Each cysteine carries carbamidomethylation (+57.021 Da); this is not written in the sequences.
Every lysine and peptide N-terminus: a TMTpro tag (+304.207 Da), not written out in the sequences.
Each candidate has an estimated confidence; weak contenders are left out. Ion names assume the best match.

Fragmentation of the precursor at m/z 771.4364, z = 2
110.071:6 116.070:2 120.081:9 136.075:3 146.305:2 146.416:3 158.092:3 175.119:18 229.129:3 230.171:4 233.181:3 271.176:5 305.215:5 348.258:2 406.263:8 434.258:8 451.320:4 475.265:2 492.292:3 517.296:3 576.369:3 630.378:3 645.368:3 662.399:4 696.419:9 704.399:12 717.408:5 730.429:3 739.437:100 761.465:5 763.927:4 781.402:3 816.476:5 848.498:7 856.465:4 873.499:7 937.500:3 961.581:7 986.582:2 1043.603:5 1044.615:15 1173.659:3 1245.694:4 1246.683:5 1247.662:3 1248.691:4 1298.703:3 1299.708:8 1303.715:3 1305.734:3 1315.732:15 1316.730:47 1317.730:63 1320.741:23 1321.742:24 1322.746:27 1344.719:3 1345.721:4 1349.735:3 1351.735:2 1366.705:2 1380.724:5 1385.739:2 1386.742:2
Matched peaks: y1 +R (175.119); y4 +GFL (492.292); y6 +GL (662.399); y7 +V (761.465); y8 +S (848.498); y9 +L (961.581); b1 +E (434.258); b4 +M(ox)LS (781.402); b6 +VG (937.500); y1-NH3 (158.092); y2-NH3 (271.176); y4-NH3 (475.265); y6-NH3 (645.368); y10-CH4SO (1044.615); b2-CH4SO (517.296); b3-CH4SO (630.378); b4-CH4SO (717.408); b5-CH4SO (816.476); b6-CH4SO (873.499); b7-CH4SO (986.582); b8-CH4SO (1043.603); b10-H2O (1349.735); a1 (406.263); prec-CH4SO(2+) (739.437); F immonium (120.081); intact tag (305.215)
Best candidate: EM(ox)LSVGLGFLR
ID confidence: confident
Mods: oxidation on M2 | Chemical formula: C63[13C]7H117N15[15N]2O19S | Protein: Protein LYRIC (MTDH, Q86UE4) | Stretches of unproven order: G8-L10

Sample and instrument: organism=Homo sapiens. The sample: material: cells. Digestion protease: trypsin. Fragmentation = HCD.